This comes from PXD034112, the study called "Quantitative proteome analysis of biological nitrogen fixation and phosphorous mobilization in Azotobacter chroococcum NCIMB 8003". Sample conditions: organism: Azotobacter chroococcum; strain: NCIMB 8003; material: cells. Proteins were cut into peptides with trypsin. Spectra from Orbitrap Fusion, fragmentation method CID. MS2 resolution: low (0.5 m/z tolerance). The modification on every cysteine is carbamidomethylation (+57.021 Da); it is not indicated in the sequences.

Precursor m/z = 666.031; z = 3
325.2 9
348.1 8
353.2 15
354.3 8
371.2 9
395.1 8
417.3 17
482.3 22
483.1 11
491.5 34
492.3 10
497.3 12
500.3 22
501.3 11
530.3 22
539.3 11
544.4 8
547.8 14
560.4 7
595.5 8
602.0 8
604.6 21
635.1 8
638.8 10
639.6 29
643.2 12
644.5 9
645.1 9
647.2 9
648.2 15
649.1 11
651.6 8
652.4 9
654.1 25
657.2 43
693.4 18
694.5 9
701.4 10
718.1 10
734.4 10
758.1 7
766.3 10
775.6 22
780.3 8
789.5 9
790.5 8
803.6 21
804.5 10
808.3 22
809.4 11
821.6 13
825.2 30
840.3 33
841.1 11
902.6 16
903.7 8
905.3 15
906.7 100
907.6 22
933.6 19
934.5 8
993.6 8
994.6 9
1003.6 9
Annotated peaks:
b7(2+): 395.1
y4: 417.3
y9(2+): 497.3
y5: 530.3
y10(2+): 547.8
b12(2+): 652.4
y12(2+): 654.1
y6: 693.4
y6 M+1: 694.5
y13(2+): 718.1
b13(2+): 734.4
y14(2+): 775.6
b7: 789.5
y7: 808.3
y7 M+1: 809.4
y15(2+): 825.2
b8: 902.6
b8 M+1: 903.7
y16(2+): 906.7
y9: 993.6
b9: 1003.6
Candidates, best first:
#1 LAYVDKVLTGQDYLNGAR - high, 99%
PTMs: none
Matched intensity: 40%
Neutral mass: 1995.071 Da
Order not shown by the fragments: L1-A2, G10-Q11, N15-R18